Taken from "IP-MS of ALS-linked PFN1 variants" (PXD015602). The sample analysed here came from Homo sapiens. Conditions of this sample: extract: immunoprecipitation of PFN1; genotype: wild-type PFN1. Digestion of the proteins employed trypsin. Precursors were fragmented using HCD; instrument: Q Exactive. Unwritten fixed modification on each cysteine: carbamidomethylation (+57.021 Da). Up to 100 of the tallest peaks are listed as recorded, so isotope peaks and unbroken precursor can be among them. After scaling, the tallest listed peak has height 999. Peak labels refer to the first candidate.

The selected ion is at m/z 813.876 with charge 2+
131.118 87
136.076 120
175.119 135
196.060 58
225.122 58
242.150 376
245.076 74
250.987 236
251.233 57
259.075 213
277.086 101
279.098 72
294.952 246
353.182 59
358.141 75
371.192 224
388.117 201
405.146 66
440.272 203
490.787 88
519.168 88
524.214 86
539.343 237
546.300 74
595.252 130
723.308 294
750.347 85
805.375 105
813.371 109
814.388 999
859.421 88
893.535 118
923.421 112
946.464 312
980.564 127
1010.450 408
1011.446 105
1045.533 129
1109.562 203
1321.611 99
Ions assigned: 175.119 = y1 | 524.214 = y4 | 595.252 = y5 | 723.308 = y6 | 923.421 = y8 | 1010.450 = y9 | 242.150 = b2 | 371.192 = b3 | 859.421 = y8-CH4SO | 946.464 = y9-CH4SO | 1045.533 = y10-CH4SO | 1321.611 = y12-CH4SO | 225.122 = b2-NH3 | 353.182 = b3-H2O | 405.146 = QEM(ox) internal | 1011.446 = y9 isotope
Likeliest peptide: LQEM(ox)VSSIQASM(ox)DR (near certain)
Formula: C64H111N19O26S2; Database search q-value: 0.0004; Protein match: Deubiquitinating protein VCPIP1 (VCPIP1, Q96JH7); Species: Homo sapiens; Precursor neutral mass: 1625.737 Da; Order not fixed by the main ion series: L1-Q2, M4-V5, S7-I8, S11-D13